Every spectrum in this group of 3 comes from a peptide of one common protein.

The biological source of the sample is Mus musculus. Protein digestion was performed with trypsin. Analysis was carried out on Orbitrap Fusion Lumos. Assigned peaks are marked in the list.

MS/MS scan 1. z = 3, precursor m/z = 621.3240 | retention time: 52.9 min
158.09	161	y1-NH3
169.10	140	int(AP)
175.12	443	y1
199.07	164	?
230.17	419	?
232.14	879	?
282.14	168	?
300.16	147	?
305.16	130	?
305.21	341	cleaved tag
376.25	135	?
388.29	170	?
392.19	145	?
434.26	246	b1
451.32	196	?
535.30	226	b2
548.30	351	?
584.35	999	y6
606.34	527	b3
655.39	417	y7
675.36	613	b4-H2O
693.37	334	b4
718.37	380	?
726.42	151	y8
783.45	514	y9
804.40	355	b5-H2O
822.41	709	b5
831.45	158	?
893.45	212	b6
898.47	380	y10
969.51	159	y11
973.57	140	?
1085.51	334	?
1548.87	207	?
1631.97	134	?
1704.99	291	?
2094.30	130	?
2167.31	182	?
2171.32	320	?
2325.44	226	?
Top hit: [TMTpro]-ETASEAADGAAPAAGLR
Match probability: 99%

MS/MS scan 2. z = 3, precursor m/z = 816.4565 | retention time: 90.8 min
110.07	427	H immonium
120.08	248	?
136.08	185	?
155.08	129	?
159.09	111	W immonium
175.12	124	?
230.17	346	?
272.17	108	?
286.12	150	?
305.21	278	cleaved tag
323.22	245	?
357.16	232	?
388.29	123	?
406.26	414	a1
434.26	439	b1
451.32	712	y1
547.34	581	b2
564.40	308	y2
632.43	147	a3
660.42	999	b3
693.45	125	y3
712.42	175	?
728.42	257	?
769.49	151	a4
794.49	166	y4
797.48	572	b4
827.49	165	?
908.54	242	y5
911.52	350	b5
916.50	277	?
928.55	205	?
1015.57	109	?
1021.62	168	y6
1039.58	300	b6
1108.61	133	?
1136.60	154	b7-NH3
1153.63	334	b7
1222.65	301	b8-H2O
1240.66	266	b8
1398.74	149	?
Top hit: [TMTpro]-ELLHNQNSWLNTELK[TMTpro]
Match probability: 99%

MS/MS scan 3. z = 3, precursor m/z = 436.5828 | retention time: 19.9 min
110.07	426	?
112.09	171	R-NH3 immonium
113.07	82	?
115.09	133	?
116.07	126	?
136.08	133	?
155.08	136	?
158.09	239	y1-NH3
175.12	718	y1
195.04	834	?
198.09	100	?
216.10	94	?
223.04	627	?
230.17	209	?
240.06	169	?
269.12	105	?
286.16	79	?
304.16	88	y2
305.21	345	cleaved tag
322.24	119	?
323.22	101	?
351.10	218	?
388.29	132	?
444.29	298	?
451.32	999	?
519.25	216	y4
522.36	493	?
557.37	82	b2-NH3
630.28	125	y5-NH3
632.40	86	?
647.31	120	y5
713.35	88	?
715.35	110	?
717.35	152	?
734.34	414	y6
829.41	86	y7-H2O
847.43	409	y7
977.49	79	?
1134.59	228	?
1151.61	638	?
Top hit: [TMTpro]-RLSQSQER
Match probability: 99%

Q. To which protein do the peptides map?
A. Nucleoprotein TPR (Tpr, F6ZDS4).